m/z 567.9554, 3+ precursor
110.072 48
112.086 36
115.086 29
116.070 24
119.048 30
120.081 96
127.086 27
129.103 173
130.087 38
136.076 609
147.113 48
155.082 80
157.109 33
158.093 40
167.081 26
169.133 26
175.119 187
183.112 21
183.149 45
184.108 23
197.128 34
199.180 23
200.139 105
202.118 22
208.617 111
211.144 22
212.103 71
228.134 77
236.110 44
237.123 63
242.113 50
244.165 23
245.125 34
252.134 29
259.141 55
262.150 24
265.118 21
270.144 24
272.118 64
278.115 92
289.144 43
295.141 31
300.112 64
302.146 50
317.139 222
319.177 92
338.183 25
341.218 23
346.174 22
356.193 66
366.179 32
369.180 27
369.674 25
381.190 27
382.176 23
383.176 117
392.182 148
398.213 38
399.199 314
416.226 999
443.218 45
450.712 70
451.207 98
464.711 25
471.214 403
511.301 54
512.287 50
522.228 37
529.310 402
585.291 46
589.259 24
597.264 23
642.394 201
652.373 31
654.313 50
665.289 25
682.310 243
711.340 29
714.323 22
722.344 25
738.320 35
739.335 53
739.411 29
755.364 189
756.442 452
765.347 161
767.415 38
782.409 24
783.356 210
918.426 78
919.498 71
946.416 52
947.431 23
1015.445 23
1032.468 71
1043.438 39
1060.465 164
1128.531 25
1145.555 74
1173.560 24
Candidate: RC[Carbamidomethyl]PGPNTYNILPGSR (0.99)
Calculated monoisotopic mass: 1700.8417 Da
Explained intensity: 80%
Bonds covered: 11 of 14
Precursor neutral mass: 1700.844 Da
What each peak is: Imm-R-NH3 = 112.086; internal PG-CO = 127.086; Imm-Y = 136.076; internal PG = 155.082; y1-H2O = 157.109; y1-NH3 = 158.093; y1 = 175.119; internal LP-CO = 183.149; internal PN-CO = 184.108; internal NI-CO = 200.139; y4^2 = 208.617; internal LP = 211.144; internal PN = 212.103; internal NI = 228.134; b4^2 = 236.110; internal TY-CO = 237.123; internal PGS = 242.113; y2-NH3 = 245.125; internal PGP = 252.134; y2 = 262.150; internal TY = 265.118; internal YN = 278.115; a2 = 289.144; b2-NH3 = 300.112; y3-NH3 = 302.146; b2 = 317.139; y3 = 319.177; internal NIL = 341.218; internal PGPN = 366.179; b7-H2O^2 = 383.176; b7^2 = 392.182; y4-H2O = 398.213; y4-NH3 = 399.199; y4 = 416.226; a4 = 443.218; b8-H2O^2 = 464.711; b4 = 471.214; y5-H2O = 511.301; y5-NH3 = 512.287; b9-NH3^2 = 522.228; y5 = 529.310; y6 = 642.394; a6 = 654.313; b6-NH3 = 665.289; b6 = 682.310; y7-NH3 = 739.411; b14-H2O^2 = 755.364; y7 = 756.442; b7-H2O = 765.347; b7 = 783.356; a8 = 918.426; y8 = 919.498; b8 = 946.416; a9 = 1032.468; b9-NH3 = 1043.438; b9 = 1060.465

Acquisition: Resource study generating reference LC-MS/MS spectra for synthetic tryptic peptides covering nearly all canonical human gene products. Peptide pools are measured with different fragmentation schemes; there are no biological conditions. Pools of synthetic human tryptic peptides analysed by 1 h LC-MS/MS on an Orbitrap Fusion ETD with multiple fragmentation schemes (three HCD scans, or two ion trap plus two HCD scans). The sample: run type: standard. Fragmentation was carried out by HCD. These are synthetic peptides, not a digest.